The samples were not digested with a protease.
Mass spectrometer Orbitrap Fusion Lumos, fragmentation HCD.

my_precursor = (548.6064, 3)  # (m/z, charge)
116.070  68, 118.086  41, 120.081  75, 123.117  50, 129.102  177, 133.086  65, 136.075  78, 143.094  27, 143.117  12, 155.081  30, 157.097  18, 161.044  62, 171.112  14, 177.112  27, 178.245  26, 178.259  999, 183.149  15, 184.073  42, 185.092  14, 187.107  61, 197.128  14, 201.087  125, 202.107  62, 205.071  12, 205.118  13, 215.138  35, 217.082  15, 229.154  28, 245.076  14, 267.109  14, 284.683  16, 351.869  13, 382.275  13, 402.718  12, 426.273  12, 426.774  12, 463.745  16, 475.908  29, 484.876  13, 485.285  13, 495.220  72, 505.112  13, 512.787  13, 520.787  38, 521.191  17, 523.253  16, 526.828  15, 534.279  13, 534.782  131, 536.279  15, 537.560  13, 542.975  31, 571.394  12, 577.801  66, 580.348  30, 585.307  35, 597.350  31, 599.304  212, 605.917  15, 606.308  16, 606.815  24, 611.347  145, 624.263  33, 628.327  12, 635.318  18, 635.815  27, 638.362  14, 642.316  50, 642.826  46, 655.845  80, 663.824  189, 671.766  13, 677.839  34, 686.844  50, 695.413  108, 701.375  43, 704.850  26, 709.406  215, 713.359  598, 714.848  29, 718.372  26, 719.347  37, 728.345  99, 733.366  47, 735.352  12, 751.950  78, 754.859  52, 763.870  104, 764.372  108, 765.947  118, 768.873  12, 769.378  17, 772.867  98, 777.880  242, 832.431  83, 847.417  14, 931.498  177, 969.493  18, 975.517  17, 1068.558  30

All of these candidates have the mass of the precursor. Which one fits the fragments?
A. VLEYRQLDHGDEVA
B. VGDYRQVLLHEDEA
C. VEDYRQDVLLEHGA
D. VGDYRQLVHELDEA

D - VGDYRQLVHELDEA.

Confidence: 99%
Peak assignments: 129.102 = a2; 136.075 = immonium Y; 157.097 = b2; 201.087 = y2-H2O; 495.220 = HELD internal; 534.782 = b9(2+); 599.304 = b10(2+); 655.845 = b11(2+); 677.839 = y11-H2O(2+); 686.844 = y11(2+); 704.850 = b12-NH3(2+); 713.359 = b12(2+); 719.347 = b6; 735.352 = y12-H2O(2+); 763.870 = y13-H2O(2+); 764.372 = y13-H2O(2+) iso1; 768.873 = b13-H2O(2+); 769.378 = b13-H2O(2+) iso1; 772.867 = y13(2+); 777.880 = b13(2+); 832.431 = b7; 931.498 = b8; 1068.558 = b9